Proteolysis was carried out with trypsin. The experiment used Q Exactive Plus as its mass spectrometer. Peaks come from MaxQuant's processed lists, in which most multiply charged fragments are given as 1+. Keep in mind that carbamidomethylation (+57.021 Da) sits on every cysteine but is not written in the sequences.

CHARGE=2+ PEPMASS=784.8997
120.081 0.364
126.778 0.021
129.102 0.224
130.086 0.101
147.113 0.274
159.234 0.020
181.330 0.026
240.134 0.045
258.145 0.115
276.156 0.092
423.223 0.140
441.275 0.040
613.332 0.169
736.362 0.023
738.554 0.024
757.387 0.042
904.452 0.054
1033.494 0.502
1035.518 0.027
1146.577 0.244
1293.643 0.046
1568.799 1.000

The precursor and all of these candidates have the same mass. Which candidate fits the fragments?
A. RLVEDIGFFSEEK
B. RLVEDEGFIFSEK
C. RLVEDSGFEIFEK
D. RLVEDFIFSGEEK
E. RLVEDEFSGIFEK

C
Looking at matched b and y ions, we get 4 for A, 4 for B, 9 for C, 4 for D and 7 for E.

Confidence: 99%
Fragment matches: 1568.799 parent, 1033.494 b9, 120.081 immonium F, 147.113 y1, 1146.577 b10, 129.102 y1-H2O, 613.332 b5, 423.223 y3, 258.145 y2-H2O, 130.086 y1-NH3, 276.156 y2, 904.452 b8, 1293.643 b11, 757.387 b7